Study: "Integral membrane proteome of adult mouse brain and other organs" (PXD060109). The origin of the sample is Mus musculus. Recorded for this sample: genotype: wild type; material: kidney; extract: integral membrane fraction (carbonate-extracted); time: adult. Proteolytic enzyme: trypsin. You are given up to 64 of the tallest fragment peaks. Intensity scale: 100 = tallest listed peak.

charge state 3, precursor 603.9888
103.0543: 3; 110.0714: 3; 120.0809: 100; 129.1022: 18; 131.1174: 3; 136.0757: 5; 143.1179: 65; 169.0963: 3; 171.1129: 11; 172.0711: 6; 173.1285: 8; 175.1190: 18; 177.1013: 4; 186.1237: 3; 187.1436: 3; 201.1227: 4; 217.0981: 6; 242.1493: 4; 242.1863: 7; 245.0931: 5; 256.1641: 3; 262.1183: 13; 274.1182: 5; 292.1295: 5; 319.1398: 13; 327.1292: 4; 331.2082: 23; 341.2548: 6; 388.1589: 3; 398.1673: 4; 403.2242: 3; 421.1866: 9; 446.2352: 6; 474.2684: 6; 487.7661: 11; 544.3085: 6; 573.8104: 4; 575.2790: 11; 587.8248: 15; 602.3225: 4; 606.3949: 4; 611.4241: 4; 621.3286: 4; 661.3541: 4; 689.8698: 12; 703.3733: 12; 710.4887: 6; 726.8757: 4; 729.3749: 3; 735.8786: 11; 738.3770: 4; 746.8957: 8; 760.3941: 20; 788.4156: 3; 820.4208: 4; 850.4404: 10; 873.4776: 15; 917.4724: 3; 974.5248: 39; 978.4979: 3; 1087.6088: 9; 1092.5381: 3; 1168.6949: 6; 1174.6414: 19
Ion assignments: 120.0809: F immonium; 143.1179: a2; 171.1129: b2; 172.0711: int. NG; 173.1285: int. SI-CO; 175.1190: y1; 201.1227: int. SI; 262.1183: int. FN; 274.1182: int. GFS-H2O; 292.1295: int. GFS; 319.1398: int. FNG; 331.2082: y3; 446.2352: y4; 487.7661: y8++; 544.3085: y9++; 575.2790: y5; 587.8248: y10++; 661.3541: y11++; 689.8698: y12++; 738.3770: y13-NH3++; 746.8957: y13++; 760.3941: y6; 820.4208: y14++; 873.4776: y7; 974.5248: y8; 1087.6088: y9; 1174.6414: y10
Putative peptide: GIFNGFSITLK(+57.02)EDGVR
Confidence: 70%